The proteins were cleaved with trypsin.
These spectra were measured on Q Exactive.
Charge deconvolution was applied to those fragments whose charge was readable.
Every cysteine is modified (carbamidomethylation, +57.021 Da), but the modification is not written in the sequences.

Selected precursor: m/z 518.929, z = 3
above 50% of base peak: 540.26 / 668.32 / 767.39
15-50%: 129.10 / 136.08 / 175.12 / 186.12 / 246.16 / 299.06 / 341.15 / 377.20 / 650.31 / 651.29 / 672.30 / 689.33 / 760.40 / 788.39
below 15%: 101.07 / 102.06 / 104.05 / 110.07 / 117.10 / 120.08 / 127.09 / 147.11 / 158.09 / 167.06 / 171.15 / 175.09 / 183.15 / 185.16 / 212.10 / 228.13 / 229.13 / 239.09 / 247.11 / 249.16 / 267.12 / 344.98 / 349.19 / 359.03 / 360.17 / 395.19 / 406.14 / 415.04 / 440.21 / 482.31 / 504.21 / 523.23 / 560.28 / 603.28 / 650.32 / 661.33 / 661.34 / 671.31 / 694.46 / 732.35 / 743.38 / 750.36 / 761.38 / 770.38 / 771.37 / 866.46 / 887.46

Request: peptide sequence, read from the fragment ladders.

Precursor m/z 518.929, charge 3+, neutral mass 1553.765 Da.

y ladder, starting at 19.018 for water plus a proton, read from the C-terminus:
y1 175.12: +156.10 = R
y2 246.16: +71.04 = A
y3 377.20: +131.04 = M
y4 540.26: +163.06 = Y
y5 668.32: +128.06 = Q
y6 767.39: +99.07 = V
y7 866.46: +99.07 = V
Step from the final y ion to the whole peptide (MH+): 688.31 = a gap of unknown composition

b ladder from the N-terminus, baseline proton = 1.007:
b2 186.12: +185.11 = tentatively G + K, order unknown
b3 349.19: +163.07 = Y
b5 560.28: +211.09 = tentatively N + P, order unknown
b6 689.33: +129.05 = E
b7 788.39: +99.06 = V
b8 887.46: +99.07 = V

Putting the steps together: (185.11 Da)Y(211.09 Da)EVVQYMAR. This is not a full sequence.

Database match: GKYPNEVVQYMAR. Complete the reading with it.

Gap 185.11 -> GK (185.116)
Gap 211.09 -> PN (211.096)
Its calculated mass is 1553.766 Da, and the precursor gives 1553.765.

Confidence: 99%
Peak labels: y1 175.12, y2 246.16, y3 377.20, y4 540.26, y5 668.32, y6 767.39, y7 866.46, b2 186.12, b3 349.19, b5 560.28, b6 689.33, b7 788.39, b8 887.46, y1-17 158.09, y2-17 229.13, y3-17 360.17, y4-17 523.23, y5-17 651.29, y6-17 750.36, b6-18 671.31, b6-17 672.30, b7-18 770.38, b7-17 771.37, a6 661.33, a7 760.40, internal-PN 212.10, internal-VQ 228.13, internal-PNE 341.15, internal-PNEV 440.21, internal-YPNE 504.21, imm(Q) 101.07, imm(E) 102.06, imm(M) 104.05, imm(Y) 136.08